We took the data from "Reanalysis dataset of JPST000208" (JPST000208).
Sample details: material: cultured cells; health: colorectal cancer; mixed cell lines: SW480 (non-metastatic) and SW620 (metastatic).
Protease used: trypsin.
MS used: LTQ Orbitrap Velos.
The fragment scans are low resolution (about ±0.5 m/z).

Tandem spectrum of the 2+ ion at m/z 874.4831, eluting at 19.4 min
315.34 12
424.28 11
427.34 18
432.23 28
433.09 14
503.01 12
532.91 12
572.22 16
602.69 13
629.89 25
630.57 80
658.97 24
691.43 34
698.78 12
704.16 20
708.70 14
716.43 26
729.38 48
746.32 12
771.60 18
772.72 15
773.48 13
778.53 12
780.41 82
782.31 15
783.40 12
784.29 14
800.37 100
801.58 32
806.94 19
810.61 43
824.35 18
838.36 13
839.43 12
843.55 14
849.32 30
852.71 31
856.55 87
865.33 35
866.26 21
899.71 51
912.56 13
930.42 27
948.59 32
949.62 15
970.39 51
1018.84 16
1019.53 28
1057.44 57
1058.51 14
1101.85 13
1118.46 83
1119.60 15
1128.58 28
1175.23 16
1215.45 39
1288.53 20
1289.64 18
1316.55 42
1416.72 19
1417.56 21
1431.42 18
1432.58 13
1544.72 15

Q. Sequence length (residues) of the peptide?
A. 18 residues in total.

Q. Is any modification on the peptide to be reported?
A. None to report.

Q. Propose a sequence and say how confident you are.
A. TSKDTSASAVAVGLKQGK (very strong)

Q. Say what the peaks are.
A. 432.23 [b_4]; 630.57 [y_6]; 658.97 [y_14²⁺]; 691.43 [b_7]; 716.43 [y_15²⁺]; 729.38 [y_7]; 780.41 [y_16²⁺]; 782.31 [y_8-H2O]; 800.37 [y_8]; 849.32 [b_9]; 865.33 [prec-H2O²⁺]; 899.71 [y_9]; 930.42 [b_10-H2O]; 948.59 [b_10]; 949.62 [b_10 13C]; 970.39 [y_10]; 1019.53 [b_11]; 1057.44 [y_11]; 1058.51 [y_11 13C]; 1118.46 [b_12]; 1119.60 [b_12 13C]; 1128.58 [y_12]; 1215.45 [y_13]; 1288.53 [b_14]; 1289.64 [b_14 13C]; 1316.55 [y_14]; 1416.72 [b_15]; 1544.72 [b_16]

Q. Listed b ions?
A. b4, b7, b9, b10, b11, b12, b14, b15 and b16.